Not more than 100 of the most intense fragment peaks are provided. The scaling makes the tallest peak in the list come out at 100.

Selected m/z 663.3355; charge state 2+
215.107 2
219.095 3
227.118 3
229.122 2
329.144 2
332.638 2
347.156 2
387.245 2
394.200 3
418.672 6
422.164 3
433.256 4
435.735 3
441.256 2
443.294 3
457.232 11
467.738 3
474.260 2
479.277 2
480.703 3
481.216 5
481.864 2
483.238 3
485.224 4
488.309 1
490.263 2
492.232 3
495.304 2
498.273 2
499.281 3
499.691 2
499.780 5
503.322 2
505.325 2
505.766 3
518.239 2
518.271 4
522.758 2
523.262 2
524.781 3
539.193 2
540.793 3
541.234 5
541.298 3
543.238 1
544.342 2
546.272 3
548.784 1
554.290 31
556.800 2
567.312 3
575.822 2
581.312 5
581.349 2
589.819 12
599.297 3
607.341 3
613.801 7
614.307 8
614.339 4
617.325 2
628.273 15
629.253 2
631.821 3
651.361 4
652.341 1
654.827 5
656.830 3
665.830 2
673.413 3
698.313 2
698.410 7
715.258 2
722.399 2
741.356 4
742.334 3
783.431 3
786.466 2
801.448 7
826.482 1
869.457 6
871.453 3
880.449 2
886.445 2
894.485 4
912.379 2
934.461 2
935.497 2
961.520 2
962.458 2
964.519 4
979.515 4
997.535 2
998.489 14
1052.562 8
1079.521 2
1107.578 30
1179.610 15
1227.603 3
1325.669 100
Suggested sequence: VDIEKLSGHQAE [very high, 99%]
PTMs: none
Calculated monoisotopic mass: 1324.6623 Da
Precursor mass error: -4.4 ppm
Share of listed intensity explained: 54%
Backbone bonds with an ion: 9 of 11
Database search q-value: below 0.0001
Protein: Pyridoxamine 5'-phosphate oxidase family protein (BruAb1_1369, Q57CD4)
Location: 133-144
Measured neutral mass: 1324.656 Da
Residues whose order the peaks leave open: D2-I3, G8-H9
Fragment annotation: y2 at 219.10; y3-H2O at 329.14; y3 at 347.16; b4 at 457.23; b9 2+ at 490.26; y5 at 541.23; b10 2+ at 554.29; b5-H2O at 567.31; b11 2+ at 589.82; y11 2+ at 613.80; y11 2+ iso1 at 614.31; y6 at 628.27; p-NH3 2+ at 654.83; b6 at 698.41; y7 at 741.36; y8 at 869.46; b9-H2O at 961.52; b9 at 979.52; y9 at 998.49; b10 at 1107.58; p at 1325.67

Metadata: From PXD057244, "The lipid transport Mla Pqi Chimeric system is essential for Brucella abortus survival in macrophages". Species of origin: Brucella abortus. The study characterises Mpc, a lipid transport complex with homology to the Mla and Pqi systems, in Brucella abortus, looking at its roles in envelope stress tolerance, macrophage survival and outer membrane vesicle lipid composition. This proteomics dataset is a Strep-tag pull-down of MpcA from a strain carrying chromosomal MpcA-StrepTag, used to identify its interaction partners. Conditions of this sample: material: cell lysate; extract: Strep-tag affinity pull-down of MpcA (MagStrep XT beads). Protease for the digest: trypsin. Measured on timsTOF Pro.